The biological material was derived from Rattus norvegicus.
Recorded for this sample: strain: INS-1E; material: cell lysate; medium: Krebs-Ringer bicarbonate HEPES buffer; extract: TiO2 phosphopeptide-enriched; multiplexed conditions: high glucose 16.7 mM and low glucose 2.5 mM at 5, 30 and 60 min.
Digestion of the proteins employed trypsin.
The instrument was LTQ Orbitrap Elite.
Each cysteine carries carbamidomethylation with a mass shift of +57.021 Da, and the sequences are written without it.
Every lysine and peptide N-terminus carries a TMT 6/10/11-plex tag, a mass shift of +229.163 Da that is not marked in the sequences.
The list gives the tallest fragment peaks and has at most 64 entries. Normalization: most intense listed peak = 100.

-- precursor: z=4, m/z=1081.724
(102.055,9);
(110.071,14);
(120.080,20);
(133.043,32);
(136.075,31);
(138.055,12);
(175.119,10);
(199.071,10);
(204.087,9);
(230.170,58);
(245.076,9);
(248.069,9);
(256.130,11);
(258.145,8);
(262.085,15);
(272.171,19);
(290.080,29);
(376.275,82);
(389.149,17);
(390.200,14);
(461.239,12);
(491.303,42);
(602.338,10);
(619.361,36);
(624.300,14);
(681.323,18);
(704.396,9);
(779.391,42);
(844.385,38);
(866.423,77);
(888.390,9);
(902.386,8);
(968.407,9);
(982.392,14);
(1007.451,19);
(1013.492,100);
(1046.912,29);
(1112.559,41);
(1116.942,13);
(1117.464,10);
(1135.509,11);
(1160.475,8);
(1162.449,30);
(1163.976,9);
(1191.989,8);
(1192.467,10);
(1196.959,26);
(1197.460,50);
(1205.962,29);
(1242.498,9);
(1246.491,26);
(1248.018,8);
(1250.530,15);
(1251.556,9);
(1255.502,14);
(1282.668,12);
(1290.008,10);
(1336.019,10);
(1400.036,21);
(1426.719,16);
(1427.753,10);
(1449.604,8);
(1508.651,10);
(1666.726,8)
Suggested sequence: CAYGYYQDEETGHCEACSVCEVGSGLVFSCQDK [0.99]
PTMs: only the fixed ones
Elemental formula: C175[13C]8H273N45[15N]2O64S5
Bonds covered: 24 of 32
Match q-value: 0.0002
Source protein: Tumor necrosis factor receptor superfamily member 16 (Ngfr, P07174)
Location: 110-142
Protein's organism: Rattus norvegicus
Stretches of unproven order: E9-H13, A16-C17, C20-E21, G23-S24, G25-L26
Identified fragments: 1013.492: y6, 376.275: y1, 866.423: y5, 230.170: intact tag, 1197.460: b18-NH3++, 491.303: y2, 779.391: y4, 1112.559: y7, 844.385: b5, 619.361: y3, 133.043: imm C(cam), 136.075: imm Y, 1162.449: b17++, 290.080: int CE, 1046.912: b15++, 1205.962: b18++, 1196.959: b18-H2O++, 1246.491: b19-H2O++, 1400.036: b21++, 120.080: imm F, 1007.451: b6, 681.323: b4, 389.149: int VCE, 1426.719: y11, 262.085: int CE-CO, 1250.530: b8, 110.071: imm H, 1255.502: b19++, 982.392: b14++, 390.200: b1, 624.300: b3, 1282.668: y9, 461.239: b2, 1135.509: b7, 602.338: y3-NH3, 102.055: imm E, 248.069: int CS, 245.076: int DE, 258.145: int SGL, 902.386: b13++